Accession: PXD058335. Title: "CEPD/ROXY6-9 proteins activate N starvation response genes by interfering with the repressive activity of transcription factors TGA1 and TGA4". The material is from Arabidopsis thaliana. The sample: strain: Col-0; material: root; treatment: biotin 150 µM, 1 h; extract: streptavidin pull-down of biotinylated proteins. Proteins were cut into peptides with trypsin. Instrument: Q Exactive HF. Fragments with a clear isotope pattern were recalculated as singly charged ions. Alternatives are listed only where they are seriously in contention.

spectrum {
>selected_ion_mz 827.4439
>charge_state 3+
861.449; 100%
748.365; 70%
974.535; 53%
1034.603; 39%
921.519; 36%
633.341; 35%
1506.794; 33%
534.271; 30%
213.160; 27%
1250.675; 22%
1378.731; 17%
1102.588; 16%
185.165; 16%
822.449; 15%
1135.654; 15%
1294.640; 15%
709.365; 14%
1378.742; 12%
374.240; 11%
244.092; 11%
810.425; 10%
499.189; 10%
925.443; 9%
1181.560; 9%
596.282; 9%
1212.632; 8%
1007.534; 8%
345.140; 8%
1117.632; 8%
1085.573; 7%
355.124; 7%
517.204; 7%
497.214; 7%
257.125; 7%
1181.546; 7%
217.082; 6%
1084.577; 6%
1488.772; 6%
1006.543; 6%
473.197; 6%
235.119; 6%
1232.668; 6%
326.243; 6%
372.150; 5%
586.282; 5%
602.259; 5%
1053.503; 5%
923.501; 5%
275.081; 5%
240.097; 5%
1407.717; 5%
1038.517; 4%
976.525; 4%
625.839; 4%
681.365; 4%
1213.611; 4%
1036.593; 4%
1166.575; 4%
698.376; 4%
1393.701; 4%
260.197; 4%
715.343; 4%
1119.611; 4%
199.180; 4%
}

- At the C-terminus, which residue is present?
  K, that is, lysine.

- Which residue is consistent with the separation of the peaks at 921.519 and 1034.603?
  The match is leucine or isoleucine (L/I): gap 113.084, residue mass 113.084.

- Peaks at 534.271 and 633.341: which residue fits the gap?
  A difference of 99.070 is observed; it matches valine (V), residue mass 99.068.

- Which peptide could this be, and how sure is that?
  VLLPHFDVLTDQQLLDVC[+57.0215]NLK
How sure: 0.99

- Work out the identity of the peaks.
  185.165 = a2; 213.160 = b2; 217.082 = int. TD; 235.119 = int. PH; 244.092 = int. DQ; 257.125 = int. QQ; 260.197 = y2; 275.081 = int. C[+57.0215]N; 326.243 = b3; 345.140 = int. TDQ; 372.150 = int. DQQ; 374.240 = y3; 473.197 = int. TDQQ; 497.214 = int. PHFD; 534.271 = y4; 596.282 = int. PHFDV; 625.839 = b11 2+; 633.341 = y5; 681.365 = b12-NH3 2+; 709.365 = int. PHFDVL; 748.365 = y6; 822.449 = b7; 861.449 = y7; 921.519 = b8; 974.535 = y8; 1034.603 = b9; 1084.577 = y9-H2O; 1085.573 = y9-NH3; 1102.588 = y9; 1117.632 = b10-H2O; 1135.654 = b10; 1212.632 = y10-H2O; 1232.668 = b11-H2O; 1250.675 = b11; 1378.742 = b12; 1488.772 = b13-H2O; 1506.794 = b13